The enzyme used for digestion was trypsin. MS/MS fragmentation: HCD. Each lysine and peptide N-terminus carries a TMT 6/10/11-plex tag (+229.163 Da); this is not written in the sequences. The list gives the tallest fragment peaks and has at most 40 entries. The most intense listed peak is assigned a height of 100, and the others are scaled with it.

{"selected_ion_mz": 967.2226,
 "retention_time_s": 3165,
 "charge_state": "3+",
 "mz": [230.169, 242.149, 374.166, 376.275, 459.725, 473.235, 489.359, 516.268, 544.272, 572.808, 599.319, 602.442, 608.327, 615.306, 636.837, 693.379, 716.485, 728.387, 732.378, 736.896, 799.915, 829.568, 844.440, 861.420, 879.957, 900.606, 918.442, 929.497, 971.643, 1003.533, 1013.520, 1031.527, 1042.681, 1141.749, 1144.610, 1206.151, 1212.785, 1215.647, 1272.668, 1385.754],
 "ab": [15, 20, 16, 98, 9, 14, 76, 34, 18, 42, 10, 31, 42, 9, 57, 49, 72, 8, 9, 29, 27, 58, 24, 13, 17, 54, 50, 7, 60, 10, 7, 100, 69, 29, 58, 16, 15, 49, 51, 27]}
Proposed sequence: LMEEEGILAGISSGAAVAAALNLLK
Chance of being right: 90%
Close rivals: none in contention
PTMs: only the fixed ones; Formula: C123[13C]8H225N29[15N]2O39S; Monoisotopic mass: 2898.6506 Da; Bond coverage: 18 of 24; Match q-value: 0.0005; Observed mass: 2898.646 Da; Residues whose order the peaks leave open: L1-E4, S12-A15
Interpreted peaks: 230.17 whole tag, 242.15 int. LAG, 376.28 y1, 489.36 y2, 602.44 y3, 716.49 y4, 732.38 b4, 829.57 y5, 861.42 b5, 900.61 y6, 918.44 b6, 971.64 y7, 1003.53 a7, 1013.52 b7-H2O, 1031.53 b7, 1042.68 y8, 1141.75 y9, 1144.61 b8, 1212.79 y10, 1215.65 b9, 1272.67 b10, 1385.75 b11